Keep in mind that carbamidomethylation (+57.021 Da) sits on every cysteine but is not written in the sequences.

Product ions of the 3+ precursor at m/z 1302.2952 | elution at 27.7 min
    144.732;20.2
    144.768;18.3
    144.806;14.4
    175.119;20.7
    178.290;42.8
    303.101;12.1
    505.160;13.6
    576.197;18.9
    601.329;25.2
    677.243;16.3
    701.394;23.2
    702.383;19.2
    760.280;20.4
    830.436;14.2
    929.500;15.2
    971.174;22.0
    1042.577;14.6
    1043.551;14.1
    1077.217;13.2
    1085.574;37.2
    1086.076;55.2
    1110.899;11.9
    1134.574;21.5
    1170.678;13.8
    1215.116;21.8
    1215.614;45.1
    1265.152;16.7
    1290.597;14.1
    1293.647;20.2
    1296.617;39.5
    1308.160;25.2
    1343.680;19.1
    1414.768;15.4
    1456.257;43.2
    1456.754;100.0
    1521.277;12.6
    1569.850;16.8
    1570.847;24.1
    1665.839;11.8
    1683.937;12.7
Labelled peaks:
* 175.119 = y1
* 701.394 = y7
* 1085.574 = y21^2+
* 1215.116 = y24^2+
* 1308.160 = y26^2+
* 1343.680 = y27^2+
* 1456.257 = y29^2+
* 303.101 = b2
* 505.160 = b4
* 576.197 = b5
* 677.243 = b6
* 1134.574 = y22-17^2+
* 760.280 = b7-18
* 1296.617 = precursor-17^3+
* 1086.076 = y21^2+ 13C
* 1215.614 = y24^2+ 13C
* 1456.754 = y29^2+ 13C
Interpretation: [+42.0106]-MESDATTSEPKASVGSDSSPAEQTVLATLRDSVAAPTR - highly likely
Mods: acetylation on the N-terminus | Formula: C160H266N46O65S | Precursor error: -0.2 ppm | Cleavages seen: 11 of 37 | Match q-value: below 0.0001 | Source protein: Testicular spindle-associated protein SHCBP1L (Shcbp1l, Q3TTP0) | Position in protein: 1-38 | Measured neutral mass: 3903.864 Da | Order not shown by the fragments: M1-E2, S3-D4, T7-E9, P10-K11, S13-V14, G15-D17, S18-D31, S32-T37

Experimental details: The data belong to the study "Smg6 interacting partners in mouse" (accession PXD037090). The sample was prepared from Mus musculus. Adult mouse testis lysate in nondenaturing buffer; IP with anti-SMG6, anti-SMG7 or rabbit IgG on Dynabeads Protein G; washed; nanoLC (C18, 30 min gradient) Orbitrap MS with HCD data-dependent acquisition. Recorded for this sample: material: chromatoid body from testis; genotype: Smg6 germ-cell conditional knockout (Ngn3-Cre); extract: DDX4 immunoprecipitation (chromatoid body isolation). The enzyme used for digestion was trypsin. Acquisition details: instrument LTQ Orbitrap Elite, fragmentation HCD.